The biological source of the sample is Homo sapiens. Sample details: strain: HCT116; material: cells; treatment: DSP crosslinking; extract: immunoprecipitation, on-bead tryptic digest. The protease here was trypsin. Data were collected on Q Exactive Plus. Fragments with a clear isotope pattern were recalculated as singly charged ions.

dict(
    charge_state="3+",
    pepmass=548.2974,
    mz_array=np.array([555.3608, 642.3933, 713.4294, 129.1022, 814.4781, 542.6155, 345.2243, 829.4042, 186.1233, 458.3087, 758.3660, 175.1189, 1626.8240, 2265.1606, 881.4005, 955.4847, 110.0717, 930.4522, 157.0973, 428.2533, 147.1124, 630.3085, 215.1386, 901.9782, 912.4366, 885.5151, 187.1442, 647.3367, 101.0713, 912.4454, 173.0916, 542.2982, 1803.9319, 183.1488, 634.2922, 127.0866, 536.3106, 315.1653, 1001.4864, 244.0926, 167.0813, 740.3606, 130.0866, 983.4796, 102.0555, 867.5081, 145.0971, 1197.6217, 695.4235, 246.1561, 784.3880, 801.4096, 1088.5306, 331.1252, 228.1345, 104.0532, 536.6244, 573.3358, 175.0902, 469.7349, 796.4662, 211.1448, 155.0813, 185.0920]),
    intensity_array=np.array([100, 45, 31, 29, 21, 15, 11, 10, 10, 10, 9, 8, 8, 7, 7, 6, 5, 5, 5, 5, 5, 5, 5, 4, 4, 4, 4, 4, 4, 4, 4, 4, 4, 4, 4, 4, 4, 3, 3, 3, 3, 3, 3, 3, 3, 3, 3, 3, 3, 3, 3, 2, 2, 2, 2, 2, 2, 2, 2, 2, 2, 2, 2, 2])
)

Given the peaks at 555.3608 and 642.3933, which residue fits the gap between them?
A residue mass of 87.0320, that of serine (S), matches the observed gap of 87.0325.

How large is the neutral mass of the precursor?
1641.870 Da [(m/z − 1.00728) × 3].

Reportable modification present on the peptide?
Nope.

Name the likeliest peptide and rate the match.
GKELSDQATASPIVAR (0.98)

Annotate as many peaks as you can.
  175.1189 y1 +R
  246.1561 y2 +A
  345.2243 y3 +V
  458.3087 y4 +I
  555.3608 y5 +P
  642.3933 y6 +S
  713.4294 y7 +A
  814.4781 y8 +T
  885.5151 y9 +A
  186.1233 b2 +GK
  315.1653 b3 +E
  428.2533 b4 +L
  630.3085 b6 +SD
  758.3660 b7 +Q
  829.4042 b8 +A
  930.4522 b9 +T
  1001.4864 b10 +A
  1088.5306 b11 +S
  695.4235 y7-H2O
  796.4662 y8-H2O
  867.5081 y9-H2O
  1197.6217 y12-H2O
  740.3606 b7-H2O
  912.4454 b9-H2O
  983.4796 b10-H2O
  801.4096 a8
  542.2982 precursor-H2O 3+
  542.6155 precursor-NH3 3+
  145.0971 internal AT-CO
  155.0813 internal AT-H2O
  157.0973 internal SP-CO
  167.0813 internal SP-H2O
  173.0916 internal AT
  183.1488 internal PI-CO
  185.0920 internal SP
  211.1448 internal PI
  244.0926 internal DQ
  331.1252 internal SDQ
  101.0713 immonium Q
  102.0555 immonium E

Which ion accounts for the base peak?
m/z 555.3608 is assigned as y5, that is, the last 5 residues (PIVAR), charge 1+.

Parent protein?
WD repeat-containing protein 44 (WDR44, Q5JSH3), residues 86 to 101.

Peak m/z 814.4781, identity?
m/z: 814.4781 | Ion: y8 | Description: the last 8 residues (TASPIVAR), charge 1+